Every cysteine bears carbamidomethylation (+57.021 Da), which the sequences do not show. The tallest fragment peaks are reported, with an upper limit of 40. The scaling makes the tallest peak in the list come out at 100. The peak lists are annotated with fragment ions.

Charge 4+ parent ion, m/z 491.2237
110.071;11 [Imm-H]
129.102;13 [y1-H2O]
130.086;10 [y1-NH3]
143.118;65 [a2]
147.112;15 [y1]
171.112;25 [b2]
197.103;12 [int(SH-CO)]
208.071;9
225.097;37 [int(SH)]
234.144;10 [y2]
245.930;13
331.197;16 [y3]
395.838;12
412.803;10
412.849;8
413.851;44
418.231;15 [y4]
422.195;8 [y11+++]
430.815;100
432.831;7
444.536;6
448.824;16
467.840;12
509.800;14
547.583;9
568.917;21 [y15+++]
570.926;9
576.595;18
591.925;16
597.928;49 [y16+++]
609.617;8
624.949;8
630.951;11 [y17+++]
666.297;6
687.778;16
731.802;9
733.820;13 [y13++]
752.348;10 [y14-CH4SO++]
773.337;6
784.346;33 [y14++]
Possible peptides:
1) AVSHTSDM(+15.99)HRGYADSPSK - almost certain
Mods: oxidation on M8
Molecular formula: C80H124N26O30S
Protein: Adenylyl cyclase-associated protein 1 (CAP1, Q01518)
Observed mass: 1960.866 Da
Order taken from the database: S6-D7, M8-D14

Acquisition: Species: Homo sapiens. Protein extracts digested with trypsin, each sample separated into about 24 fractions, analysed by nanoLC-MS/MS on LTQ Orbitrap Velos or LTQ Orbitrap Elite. Ion dissociation was performed by HCD.